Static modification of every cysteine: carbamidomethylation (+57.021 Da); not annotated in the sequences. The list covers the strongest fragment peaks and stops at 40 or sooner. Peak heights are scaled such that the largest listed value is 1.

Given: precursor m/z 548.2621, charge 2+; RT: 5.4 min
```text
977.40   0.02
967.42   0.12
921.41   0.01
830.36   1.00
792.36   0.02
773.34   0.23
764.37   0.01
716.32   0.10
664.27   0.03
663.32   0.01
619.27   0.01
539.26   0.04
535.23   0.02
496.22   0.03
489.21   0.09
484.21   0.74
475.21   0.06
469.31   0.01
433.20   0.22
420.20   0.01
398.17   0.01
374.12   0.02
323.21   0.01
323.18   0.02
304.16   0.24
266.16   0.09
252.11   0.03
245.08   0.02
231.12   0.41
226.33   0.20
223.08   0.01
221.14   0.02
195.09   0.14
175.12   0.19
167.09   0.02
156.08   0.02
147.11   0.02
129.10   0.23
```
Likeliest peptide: KHGGPADEER
Est. probability: 99%
Formula: C44H70N16O17; Calculated mass: 1094.5105 Da; Explained intensity: 75%; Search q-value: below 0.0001; Stretches of unproven order: A6-D7
Fragment assignments: 175.12 is y1, 304.16 is y2, 433.20 is y3, 619.27 is y5, 716.32 is y6, 773.34 is y7, 830.36 is y8, 967.42 is y9, 484.21 is y9^2+, 266.16 is b2, 323.18 is b3, 663.32 is b7, 792.36 is b8, 921.41 is b9, 475.21 is y9-18^2+, 764.37 is a8, 539.26 is parent-18^2+, 167.09 is internal HG-28, 195.09 is internal HG, 245.08 is internal DE, 252.11 is internal HGG, 374.12 is internal DEE

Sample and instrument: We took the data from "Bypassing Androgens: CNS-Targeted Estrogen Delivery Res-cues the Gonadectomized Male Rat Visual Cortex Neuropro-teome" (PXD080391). The sample was sourced from Rattus norvegicus. Protease for the digest: trypsin. The mass spectrometer was Orbitrap Exploris 480.